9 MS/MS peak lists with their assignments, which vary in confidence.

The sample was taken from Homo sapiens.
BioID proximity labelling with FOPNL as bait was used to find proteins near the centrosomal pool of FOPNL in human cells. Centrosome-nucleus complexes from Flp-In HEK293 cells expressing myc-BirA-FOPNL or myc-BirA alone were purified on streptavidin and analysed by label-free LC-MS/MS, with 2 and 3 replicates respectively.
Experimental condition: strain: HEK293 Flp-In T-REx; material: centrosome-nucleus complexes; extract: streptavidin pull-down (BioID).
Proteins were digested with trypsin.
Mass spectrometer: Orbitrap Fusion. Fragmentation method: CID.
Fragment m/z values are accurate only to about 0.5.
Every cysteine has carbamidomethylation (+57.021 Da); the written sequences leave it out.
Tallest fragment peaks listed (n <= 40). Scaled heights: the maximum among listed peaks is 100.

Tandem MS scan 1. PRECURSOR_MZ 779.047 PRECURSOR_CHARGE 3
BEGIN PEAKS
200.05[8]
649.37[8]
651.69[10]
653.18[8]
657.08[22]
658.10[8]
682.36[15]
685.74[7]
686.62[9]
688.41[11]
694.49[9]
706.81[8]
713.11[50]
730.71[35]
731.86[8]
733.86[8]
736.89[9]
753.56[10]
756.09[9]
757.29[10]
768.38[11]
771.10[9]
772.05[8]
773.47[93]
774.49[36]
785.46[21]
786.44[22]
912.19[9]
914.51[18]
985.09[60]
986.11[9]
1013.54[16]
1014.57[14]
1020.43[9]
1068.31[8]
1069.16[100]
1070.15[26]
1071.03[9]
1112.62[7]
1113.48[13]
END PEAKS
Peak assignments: y6 = 688.41; y7 +P = 785.46; y8 +E = 914.51; y9 +V = 1013.54; y10 +V = 1112.62; y18+++ = 657.08; y19++ +A = 1020.43; y20+++ +P = 713.11; b2 +QA = 200.05; y7-NH3 = 768.38; b13-H2O++ = 653.18; p-H2O+++ = 773.47
First choice: QAPAPASEDEKVVVEPPEGEEK, fairly high
Bonds covered: 8 of 21
Neutral mass: 2334.119 Da
Cleavage: one end was not made by the enzyme

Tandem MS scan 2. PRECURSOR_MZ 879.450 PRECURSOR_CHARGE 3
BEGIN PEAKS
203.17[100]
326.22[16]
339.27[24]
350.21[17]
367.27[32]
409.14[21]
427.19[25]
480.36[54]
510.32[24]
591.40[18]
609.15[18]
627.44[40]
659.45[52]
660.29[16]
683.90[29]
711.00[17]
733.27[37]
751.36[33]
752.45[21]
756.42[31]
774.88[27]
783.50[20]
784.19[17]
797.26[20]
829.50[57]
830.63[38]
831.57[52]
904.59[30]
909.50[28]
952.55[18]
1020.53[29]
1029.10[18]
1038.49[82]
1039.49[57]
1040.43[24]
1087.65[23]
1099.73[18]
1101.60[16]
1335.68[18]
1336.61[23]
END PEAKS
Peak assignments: y2 +PS = 203.17; y3 +F = 350.21; y8 = 829.50; b4 = 427.19; b8 = 751.36; b10 +GT = 909.50; b11 +E = 1038.49; b14 +PTV = 1335.68; b16++ +ET = 783.50; b18++ +LE = 904.59; b22++ = 1087.65; b4-H2O = 409.14; b11-H2O = 1020.53; b14-H2O++ = 659.45; b21-H2O++ = 1029.10; b15++ or b8-H2O = 733.27; b8 iso1 = 752.45; y8 iso1 = 830.63; b11 iso1 = 1039.49
First choice: EPEAAGPVGTEPTVETLEPLGVLFPS, fairly high
Bonds covered: 10 of 25
Neutral mass: 2635.328 Da
Cleavage: one end was not made by the enzyme

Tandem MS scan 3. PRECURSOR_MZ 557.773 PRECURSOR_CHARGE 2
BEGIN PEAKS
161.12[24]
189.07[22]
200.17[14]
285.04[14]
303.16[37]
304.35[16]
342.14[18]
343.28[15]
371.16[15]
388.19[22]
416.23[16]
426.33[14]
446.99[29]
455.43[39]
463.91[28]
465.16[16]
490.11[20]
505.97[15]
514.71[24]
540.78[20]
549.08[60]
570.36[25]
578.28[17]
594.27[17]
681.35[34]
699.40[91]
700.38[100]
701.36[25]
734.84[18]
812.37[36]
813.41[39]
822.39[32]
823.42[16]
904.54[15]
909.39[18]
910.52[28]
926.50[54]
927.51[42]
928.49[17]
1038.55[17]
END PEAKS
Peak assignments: y3 +HVS = 342.14; y4 +L = 455.43; y5 +D = 570.36; y6 +E = 699.40; y7 +I = 812.37; y8 +N = 926.50; y8++ = 463.91; b2 +ST = 189.07; b3 +N = 303.16; b4 +I = 416.23; b8 = 910.52; a2 = 161.12; a4 = 388.19; p-H2O++ = 549.08
First choice: STNIEDLHVS, high
Bonds covered: 7 of 9
Neutral mass: 1113.531 Da
Cleavage: one end was not made by the enzyme

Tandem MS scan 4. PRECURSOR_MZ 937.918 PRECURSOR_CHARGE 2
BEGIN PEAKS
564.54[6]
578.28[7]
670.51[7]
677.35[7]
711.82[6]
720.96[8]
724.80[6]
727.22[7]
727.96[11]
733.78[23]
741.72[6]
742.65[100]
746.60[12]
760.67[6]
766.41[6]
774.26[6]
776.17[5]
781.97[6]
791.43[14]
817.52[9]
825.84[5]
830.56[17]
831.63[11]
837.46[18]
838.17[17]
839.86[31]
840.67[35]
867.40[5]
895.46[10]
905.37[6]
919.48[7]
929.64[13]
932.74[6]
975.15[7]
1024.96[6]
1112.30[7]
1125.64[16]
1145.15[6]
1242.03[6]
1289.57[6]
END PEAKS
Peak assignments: y6 = 578.28; y7 +V = 677.35; y9 +AF = 895.46; y11 +TE = 1125.64; y15++ = 817.52
First choice: LAGEDTYTEAFVDSGGDK, fairly high
Bonds covered: 5 of 17
Neutral mass: 1873.821 Da
Cleavage: one end was not made by the enzyme

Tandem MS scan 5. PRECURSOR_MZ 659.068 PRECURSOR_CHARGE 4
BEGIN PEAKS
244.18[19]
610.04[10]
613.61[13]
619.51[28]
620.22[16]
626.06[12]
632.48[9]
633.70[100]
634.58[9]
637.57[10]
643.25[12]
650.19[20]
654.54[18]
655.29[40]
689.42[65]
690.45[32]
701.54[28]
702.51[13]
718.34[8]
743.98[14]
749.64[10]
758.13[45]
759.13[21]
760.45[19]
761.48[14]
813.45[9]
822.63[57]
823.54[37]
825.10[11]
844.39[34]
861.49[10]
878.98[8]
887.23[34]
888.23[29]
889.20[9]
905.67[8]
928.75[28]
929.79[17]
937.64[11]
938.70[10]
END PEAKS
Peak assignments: no assignments
First choice: unknown
Neutral mass: 2632.243 Da

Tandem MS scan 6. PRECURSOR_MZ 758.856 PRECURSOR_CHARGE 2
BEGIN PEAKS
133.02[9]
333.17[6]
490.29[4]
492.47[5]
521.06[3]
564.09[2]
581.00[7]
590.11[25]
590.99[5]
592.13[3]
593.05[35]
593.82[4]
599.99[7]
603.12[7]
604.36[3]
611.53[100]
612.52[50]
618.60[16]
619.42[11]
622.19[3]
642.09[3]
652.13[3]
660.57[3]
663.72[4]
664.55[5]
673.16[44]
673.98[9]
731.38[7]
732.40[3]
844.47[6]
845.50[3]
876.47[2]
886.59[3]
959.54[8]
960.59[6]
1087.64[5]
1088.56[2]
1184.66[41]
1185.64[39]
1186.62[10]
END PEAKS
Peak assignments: y4 = 490.29; y6 +IQ = 731.38; y7 +L = 844.47; y8 +D = 959.54; y9 +Q = 1087.64; y10 +P = 1184.66; y10++ = 593.05; y11++ +C = 673.16; b3 +TAC = 333.17; y6 iso1 = 732.40; y7 iso1 = 845.50; y8 iso1 = 960.59; y9 iso1 = 1088.56; y10 iso1 = 1185.64
First choice: TACPQDLIQAEDR, high
Bonds covered: 7 of 12
Neutral mass: 1515.697 Da
Cleavage: one end was not made by the enzyme

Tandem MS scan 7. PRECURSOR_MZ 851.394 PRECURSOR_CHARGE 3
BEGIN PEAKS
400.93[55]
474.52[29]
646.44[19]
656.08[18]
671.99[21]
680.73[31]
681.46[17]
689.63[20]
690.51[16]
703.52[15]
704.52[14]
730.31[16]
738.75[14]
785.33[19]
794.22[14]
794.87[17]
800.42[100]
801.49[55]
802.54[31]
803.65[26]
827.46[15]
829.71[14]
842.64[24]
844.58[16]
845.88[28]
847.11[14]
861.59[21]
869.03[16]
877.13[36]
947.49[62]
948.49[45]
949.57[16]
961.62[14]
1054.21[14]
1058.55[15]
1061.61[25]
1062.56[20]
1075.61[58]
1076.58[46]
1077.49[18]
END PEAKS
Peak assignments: y5 = 646.44; y6 +G = 703.52; y7 +P = 800.42; y7++ = 400.93; y8 +F = 947.49; y9 +Q = 1075.61; b8 = 785.33; b17++ = 877.13; b10-H2O or y9-NH3 = 1058.55; y7 iso1 = 801.49
First choice: SHLGESSSYQGTGSVQFPGDQDLR, fairly high
Bonds covered: 6 of 23
Neutral mass: 2551.160 Da
Cleavage: one end was not made by the enzyme

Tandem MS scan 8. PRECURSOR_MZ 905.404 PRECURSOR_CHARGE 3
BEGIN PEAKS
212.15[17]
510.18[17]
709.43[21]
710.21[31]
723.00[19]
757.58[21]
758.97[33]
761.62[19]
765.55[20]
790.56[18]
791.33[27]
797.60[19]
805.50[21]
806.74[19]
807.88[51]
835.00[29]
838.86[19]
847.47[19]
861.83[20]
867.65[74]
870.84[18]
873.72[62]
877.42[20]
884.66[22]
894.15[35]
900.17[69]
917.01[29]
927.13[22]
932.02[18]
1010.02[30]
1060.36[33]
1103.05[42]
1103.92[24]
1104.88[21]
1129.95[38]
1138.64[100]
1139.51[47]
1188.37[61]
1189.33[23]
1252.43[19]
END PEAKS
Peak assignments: y7 = 877.42; y19++ = 1103.05; y20++ +A = 1138.64; y21++ +V = 1188.37; y22++ +Q = 1252.43; y23+++ +P = 867.65; b2 +NP = 212.15; b5 +QVA = 510.18
First choice: NPQVASTWNEVN(deam)SHSNAQCVSNNR, very low; NPQVASTWN(deam)EVNSHSNAQCVSNNR, very low; NPQVASTWNEVNSHSN(deam)AQCVSNNR, very low
Localization is not certain.
Neutral mass: 2713.190 Da

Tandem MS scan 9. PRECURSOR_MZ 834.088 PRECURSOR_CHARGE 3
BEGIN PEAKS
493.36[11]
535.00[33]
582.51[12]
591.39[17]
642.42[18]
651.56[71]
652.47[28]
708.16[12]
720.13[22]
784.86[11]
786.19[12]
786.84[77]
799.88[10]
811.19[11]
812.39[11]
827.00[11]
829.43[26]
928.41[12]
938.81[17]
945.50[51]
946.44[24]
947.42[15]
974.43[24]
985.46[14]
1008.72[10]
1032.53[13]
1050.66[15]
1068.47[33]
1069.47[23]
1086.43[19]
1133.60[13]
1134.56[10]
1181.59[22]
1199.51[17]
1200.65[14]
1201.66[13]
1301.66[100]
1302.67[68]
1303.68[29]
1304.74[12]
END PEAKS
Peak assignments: y9 = 945.50; y10 +S = 1032.53; y11 +T = 1133.60; y13 +PA = 1301.66; y13++ = 651.56; y14++ +L = 708.16; y16++ +GT = 786.84; b9 = 829.43; b10 +V = 928.41; b11 +G = 985.46; b11++ = 493.36; b12 +T = 1086.43; b13 +L = 1199.51; b18++ = 827.00; y13-H2O++ = 642.42; b12-H2O = 1068.47; b13-H2O = 1181.59; b13-H2O++ = 591.39; y9 iso1 = 946.44; y11 iso1 = 1134.56; b13 iso1 = 1200.65; y13 iso1 = 1302.67
First choice: QPSSGVDSAVGTLPATSPQSTSVQAK, fairly high
Bonds covered: 9 of 25
Neutral mass: 2499.242 Da
Cleavage: one end was not made by the enzyme